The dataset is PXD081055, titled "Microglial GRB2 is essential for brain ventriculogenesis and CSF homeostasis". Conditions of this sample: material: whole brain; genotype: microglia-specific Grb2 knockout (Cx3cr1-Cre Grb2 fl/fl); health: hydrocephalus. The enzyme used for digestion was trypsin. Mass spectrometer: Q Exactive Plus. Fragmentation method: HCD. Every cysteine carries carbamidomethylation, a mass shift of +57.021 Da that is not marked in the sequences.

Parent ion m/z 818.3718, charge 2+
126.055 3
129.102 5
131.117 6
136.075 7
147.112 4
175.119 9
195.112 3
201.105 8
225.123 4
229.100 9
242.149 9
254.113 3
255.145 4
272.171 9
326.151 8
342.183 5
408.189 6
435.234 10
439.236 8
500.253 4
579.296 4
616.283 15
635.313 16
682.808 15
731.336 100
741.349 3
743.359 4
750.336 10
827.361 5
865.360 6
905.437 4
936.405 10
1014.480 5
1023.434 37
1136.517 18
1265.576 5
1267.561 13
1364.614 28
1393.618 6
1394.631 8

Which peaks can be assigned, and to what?
175.119 = y(1)+ +R, 272.171 = y(2)+ +P, 435.234 = y(3)+ +Y, 635.313 = y(5)+ +AE, 750.336 = y(6)+ +D, 865.360 = y(7)+ +D, 936.405 = y(8)+ +A, 1023.434 = y(9)+ +S, 1136.517 = y(10)+ +L, 1267.561 = y(11)+ +M, 1364.614 = y(12)+ +P, 682.808 = y(12)++, 731.336 = y(13)++ +P, 255.145 = y(2)-NH3+, 254.113 = b(3)-H2O+, 195.112 = int. PP, 201.105 = int. PM-CO, 229.100 = int. PM, 326.151 = int. PPM, 342.183 = int. PML, 439.236 = int. PPML, 500.253 = int. PMLSA, 136.075 = imm Y

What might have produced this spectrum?
1) SSPPMLSADDAEYPR: 99%

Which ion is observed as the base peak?
m/z 731.336: y(13)++, the last 13 residues (PPMLSADDAEYPR), charge 2+.

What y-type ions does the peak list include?
y1, y2, y3, y5, y6, y7, y8, y9, y10, y11, y12 and y13.